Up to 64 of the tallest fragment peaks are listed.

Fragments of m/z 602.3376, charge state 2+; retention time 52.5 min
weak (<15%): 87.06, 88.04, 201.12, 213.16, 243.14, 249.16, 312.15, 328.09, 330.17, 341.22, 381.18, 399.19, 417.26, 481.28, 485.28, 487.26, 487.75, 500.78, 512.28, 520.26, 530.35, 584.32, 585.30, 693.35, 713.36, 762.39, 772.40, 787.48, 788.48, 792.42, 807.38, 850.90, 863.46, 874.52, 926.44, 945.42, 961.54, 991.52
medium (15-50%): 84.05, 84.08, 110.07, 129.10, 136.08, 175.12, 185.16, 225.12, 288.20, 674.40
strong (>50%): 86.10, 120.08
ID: [+42.0106]-SISSLGSIGKGR (prob. 99%)
Precursor error: -1.0 ppm
Intensity explained: 41%
Cleavages seen: 7 of 11
Precursor neutral mass: 1202.661 Da
Order not fixed by the main ion series: S1-I2, G6-S7, G9-G11
Marked peaks: 84.08 -> imm. K-NH3; 86.10 -> imm. L/I; 175.12 -> y1; 225.12 -> b2-H2O; 243.14 -> b2; 312.15 -> b3-H2O; 330.17 -> b3; 399.19 -> b4-H2O; 417.26 -> y4; 481.28 -> y10²⁺; 512.28 -> b5-H2O; 530.35 -> y5; 674.40 -> y7; 787.48 -> y8; 874.52 -> y9; 961.54 -> y10

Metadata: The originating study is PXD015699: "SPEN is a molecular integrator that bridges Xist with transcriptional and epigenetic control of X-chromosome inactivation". Derived from Mus musculus. Recorded for this sample: material: nuclear extract; extract: GFP-trap immunoprecipitate. Proteins were proteolysed with trypsin. The instrument was Q Exactive HF-X, and the fragmentation method was HCD.